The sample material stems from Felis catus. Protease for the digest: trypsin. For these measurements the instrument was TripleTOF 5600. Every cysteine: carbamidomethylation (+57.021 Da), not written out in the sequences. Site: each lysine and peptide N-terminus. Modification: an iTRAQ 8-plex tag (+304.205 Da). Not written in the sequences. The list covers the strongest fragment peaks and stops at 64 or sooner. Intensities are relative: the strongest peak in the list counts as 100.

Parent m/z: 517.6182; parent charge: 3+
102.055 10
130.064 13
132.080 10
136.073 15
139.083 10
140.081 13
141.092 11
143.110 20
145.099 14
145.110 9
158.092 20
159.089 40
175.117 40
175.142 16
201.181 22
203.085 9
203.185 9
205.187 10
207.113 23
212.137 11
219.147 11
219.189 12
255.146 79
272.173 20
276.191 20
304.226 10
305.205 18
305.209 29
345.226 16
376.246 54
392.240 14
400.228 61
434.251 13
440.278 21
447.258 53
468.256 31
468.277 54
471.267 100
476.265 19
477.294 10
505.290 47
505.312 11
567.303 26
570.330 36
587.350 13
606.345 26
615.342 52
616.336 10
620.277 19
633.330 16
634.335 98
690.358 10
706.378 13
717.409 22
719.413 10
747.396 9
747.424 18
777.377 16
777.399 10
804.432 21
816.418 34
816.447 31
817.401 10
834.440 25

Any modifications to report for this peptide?
Negative.

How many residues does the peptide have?
12 amino acid residues.

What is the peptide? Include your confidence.
#1 AEELSFVAGAPR 99%

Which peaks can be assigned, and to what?
imm(E) at 102.055, y1-NH3 at 158.092, y1 at 175.117, y2-NH3 at 255.146, y2 at 272.173, cleaved tag at 305.209, b1 at 376.246, y4 at 400.228, internal-LSFV at 447.258, y5 at 471.267, a2 at 477.294, b2 at 505.290, y6 at 570.330, a3 at 606.345, b3-H2O at 616.336, b3 at 634.335, y7 at 717.409, b4 at 747.424, y8 at 804.432, b5-H2O at 816.447, b5 at 834.440

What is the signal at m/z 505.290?
At m/z 505.290: b2, corresponding to the first 2 residues (AE), charge 1+.

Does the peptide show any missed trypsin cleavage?
No missed sites.

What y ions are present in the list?
y1, y2, y4, y5, y6, y7 and y8.

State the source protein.
Integrin subunit alpha 7 (ITGA7, A0ABI7ZBG2), residues 320 to 331.